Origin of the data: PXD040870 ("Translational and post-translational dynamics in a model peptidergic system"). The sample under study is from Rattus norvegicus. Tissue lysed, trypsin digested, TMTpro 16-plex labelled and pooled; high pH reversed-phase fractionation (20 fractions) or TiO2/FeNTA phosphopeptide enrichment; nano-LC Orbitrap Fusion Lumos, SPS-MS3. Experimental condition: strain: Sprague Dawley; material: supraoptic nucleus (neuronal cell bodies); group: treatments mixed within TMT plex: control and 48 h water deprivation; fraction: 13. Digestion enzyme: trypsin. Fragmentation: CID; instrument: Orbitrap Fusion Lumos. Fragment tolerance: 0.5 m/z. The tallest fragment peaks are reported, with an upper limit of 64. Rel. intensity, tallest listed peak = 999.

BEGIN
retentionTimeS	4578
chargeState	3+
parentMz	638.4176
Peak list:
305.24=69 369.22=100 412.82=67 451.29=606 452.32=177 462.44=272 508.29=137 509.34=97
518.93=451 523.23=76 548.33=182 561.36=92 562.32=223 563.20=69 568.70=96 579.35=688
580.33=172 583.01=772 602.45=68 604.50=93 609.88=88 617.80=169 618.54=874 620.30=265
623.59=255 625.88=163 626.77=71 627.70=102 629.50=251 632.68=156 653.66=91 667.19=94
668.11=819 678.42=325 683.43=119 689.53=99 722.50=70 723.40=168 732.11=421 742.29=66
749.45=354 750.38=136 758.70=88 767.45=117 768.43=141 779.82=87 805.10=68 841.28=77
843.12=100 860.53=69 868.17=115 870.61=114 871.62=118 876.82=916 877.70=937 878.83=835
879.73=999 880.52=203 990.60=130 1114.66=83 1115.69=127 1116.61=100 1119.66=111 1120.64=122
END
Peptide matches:
- (+304.21)-K(+304.21)SVLQAVQK(+304.21), good
- (+304.21)-K(+304.21)SVIQAVQK(+304.21), speculative
I/L variants: identical fragment masses.
Modifications: a TMTpro tag on the N-terminus, a TMTpro tag on K1 and a TMTpro tag on K9 | Chemical formula: C68[13C]21H156N16[15N]6O22 | Calculated mass: 1912.2291 Da | Order not shown by the fragments: none
Assigned peaks (best match): y5 (877.70); b6^2 (618.54); b7^2 (668.11); b5^2 (583.01); y2 (579.35); y1 (451.29); b4^2 (518.93); b8^2 (732.11); y4 (749.45); y3 (678.42); b3^2 (462.44); y2-NH3 (562.32); y1 M+1 (452.32); y2 M+1 (580.33); precursor-H2O^3 (632.68); y4 M+1 (750.38); y6 (990.60); b1^2 (369.22); y2-H2O (561.36); y5-NH3 (860.53); y2-NH3 M+1 (563.20); b2^2 (412.82)